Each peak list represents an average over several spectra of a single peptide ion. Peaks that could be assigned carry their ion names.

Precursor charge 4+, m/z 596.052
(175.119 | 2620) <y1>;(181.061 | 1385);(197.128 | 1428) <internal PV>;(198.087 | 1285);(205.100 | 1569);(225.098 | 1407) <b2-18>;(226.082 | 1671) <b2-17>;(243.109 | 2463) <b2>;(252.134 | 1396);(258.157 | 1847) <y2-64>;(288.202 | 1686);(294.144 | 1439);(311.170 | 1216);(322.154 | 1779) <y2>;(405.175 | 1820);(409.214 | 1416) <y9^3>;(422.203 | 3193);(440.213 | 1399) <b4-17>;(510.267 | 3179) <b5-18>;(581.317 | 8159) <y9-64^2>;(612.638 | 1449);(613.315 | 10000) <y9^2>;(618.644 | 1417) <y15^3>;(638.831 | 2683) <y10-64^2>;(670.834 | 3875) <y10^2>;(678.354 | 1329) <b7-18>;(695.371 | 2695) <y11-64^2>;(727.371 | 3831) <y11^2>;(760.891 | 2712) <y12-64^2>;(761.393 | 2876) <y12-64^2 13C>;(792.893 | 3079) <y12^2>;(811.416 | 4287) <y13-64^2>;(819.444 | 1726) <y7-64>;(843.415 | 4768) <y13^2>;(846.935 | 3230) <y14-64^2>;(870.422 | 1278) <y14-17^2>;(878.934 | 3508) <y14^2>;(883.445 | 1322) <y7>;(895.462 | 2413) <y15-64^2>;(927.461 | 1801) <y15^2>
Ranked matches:
* QNLTAPATMIDWRPVVHEM[+15.9949]R | near certain
Modifications: oxidation on M19
Formula: C103H165N31O30S2
Intensity explained: 84%
Bonds covered: 11 of 19
Source protein: Xaa-Pro aminopeptidase (pepP, P15034)

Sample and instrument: Sample organism: Escherichia coli. The spectra were recorded with HCD fragmentation.